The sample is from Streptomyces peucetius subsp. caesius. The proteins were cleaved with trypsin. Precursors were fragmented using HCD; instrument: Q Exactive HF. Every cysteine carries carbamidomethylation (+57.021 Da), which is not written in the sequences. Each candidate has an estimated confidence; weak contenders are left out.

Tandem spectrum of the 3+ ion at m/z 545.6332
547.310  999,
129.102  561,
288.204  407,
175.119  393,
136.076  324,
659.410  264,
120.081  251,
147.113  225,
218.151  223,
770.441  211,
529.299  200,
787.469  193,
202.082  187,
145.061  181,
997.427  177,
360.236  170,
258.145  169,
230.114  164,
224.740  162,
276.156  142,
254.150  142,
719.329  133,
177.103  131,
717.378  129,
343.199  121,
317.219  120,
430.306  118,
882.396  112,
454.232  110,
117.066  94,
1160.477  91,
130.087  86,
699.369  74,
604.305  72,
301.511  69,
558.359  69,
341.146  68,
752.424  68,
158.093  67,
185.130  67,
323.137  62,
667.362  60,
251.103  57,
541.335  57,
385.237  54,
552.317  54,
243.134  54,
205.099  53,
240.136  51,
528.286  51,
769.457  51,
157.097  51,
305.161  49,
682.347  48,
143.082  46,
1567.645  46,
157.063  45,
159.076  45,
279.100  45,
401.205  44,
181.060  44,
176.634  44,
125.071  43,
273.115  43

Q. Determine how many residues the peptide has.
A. The peptide is 15 residues long.

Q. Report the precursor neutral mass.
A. 1633.878 Da [(m/z − 1.00728) × 3].

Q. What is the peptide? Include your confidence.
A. IKESASTMQTQLVAK - 99%

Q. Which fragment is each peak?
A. {"147.113": "y1 +K", "218.151": "y2 +A", "317.219": "y3 +V", "430.306": "y4 +L", "558.359": "y5 +Q", "659.410": "y6 +T", "787.469": "y7 +Q", "529.299": "b5", "717.378": "b7 +ST", "129.102": "y1-H2O", "130.087": "y1-NH3", "541.335": "y5-NH3", "769.457": "y7-H2O", "770.441": "y7-NH3", "699.369": "b7-H2O", "343.199": "internal TQL"}

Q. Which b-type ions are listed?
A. b5 and b7.

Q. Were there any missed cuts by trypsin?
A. The missed-cleavage count is 1, with no cut after K2.

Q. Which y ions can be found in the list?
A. y1, y2, y3, y4, y5, y6 and y7.

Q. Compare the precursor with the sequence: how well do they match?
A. Theory gives m/z 545.6309; the error is then +4.2 ppm.